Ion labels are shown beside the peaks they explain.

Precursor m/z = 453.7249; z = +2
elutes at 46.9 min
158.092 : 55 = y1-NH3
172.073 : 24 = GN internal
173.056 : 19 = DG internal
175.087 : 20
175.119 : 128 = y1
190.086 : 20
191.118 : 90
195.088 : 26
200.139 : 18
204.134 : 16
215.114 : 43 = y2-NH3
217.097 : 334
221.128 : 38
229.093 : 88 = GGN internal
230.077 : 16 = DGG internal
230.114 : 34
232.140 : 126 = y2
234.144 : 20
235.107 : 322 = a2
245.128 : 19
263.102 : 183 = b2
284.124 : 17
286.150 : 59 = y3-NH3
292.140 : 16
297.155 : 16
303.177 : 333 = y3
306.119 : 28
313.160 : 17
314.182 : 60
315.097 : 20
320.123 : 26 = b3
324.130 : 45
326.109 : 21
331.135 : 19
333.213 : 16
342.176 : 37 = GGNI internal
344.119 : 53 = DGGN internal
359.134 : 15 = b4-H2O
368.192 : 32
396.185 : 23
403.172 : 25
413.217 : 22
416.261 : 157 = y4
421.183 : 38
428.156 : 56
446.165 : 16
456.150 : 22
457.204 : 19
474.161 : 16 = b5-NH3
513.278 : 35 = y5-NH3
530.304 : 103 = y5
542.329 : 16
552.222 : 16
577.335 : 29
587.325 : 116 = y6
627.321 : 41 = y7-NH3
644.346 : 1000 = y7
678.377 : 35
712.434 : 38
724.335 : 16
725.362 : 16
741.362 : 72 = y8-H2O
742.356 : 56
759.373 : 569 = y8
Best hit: FDGGNIAGR
ID confidence: high
Not ruled out: none
PTMs: none
Formula: C38H59N13O13
Theoretical neutral mass: 905.4355 Da
Precursor mass error: -0.3 ppm
Share of listed intensity explained: 72%
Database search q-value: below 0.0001
Protein: Glutathione synthetase (gshB, Q5LWE1)
Position in protein: 293-301
Measured neutral mass: 905.435 Da

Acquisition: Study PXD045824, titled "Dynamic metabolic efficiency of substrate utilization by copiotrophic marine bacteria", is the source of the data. Organisms in this study: Alteromonas macleodii and Ruegeria pomeroyi DSS-3. Protein digestion was performed with trypsin. Data acquired on Orbitrap Fusion.